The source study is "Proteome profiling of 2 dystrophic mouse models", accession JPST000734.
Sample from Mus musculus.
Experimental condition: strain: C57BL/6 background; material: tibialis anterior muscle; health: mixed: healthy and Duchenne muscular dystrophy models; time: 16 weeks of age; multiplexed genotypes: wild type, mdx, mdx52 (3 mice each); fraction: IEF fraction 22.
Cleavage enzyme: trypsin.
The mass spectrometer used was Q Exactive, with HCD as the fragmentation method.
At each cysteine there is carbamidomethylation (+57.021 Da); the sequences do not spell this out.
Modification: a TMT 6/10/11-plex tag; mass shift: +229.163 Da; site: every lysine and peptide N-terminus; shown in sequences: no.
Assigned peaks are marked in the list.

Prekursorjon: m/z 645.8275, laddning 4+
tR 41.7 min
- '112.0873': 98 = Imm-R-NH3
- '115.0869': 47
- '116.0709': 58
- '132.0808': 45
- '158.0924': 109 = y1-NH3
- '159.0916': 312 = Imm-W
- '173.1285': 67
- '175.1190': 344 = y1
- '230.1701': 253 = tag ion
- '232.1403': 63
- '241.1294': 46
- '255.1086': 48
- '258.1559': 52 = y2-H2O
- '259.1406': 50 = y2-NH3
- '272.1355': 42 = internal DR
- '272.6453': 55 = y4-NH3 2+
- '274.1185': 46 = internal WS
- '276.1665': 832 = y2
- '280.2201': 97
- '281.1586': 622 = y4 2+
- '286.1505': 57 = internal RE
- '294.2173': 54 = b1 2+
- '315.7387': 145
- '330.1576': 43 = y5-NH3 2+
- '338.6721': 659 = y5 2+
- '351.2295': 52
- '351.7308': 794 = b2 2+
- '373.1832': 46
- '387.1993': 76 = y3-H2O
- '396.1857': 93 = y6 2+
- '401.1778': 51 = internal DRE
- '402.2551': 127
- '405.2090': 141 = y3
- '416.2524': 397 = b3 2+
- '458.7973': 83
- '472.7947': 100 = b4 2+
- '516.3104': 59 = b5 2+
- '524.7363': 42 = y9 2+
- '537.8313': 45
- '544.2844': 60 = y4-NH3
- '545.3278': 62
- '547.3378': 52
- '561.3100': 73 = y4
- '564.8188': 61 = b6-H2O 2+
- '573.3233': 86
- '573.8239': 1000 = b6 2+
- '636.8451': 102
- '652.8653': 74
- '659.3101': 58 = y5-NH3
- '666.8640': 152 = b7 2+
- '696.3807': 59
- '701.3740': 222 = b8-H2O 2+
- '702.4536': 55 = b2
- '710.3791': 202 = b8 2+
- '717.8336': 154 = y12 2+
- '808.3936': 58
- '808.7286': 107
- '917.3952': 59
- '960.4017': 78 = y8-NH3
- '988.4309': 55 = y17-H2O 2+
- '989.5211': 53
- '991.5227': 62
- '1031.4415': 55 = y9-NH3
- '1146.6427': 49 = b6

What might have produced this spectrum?
KDELSDWSLAGEDDRETR
Conf.: 0.99
Other possibilities: none in contention